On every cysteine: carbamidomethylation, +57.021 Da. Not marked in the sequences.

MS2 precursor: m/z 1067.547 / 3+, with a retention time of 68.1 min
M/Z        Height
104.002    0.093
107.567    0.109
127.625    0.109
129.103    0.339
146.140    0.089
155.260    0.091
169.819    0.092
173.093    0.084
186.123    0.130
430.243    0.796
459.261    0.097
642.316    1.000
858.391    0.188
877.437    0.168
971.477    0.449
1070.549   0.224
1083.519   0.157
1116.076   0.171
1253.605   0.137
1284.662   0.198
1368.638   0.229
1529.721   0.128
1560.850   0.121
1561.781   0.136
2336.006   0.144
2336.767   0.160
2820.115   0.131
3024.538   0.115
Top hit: unassigned

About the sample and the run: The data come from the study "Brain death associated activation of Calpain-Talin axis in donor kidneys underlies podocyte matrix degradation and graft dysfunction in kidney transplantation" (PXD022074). Source species: Homo sapiens. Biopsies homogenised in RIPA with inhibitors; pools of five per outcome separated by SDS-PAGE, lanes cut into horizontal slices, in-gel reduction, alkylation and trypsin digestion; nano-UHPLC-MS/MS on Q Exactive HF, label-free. Recorded for this sample: run type: fraction series; material: kidney cortex biopsy, pooled; fraction: gel slice 20. Digested with trypsin. Source instrument: Q Exactive HF.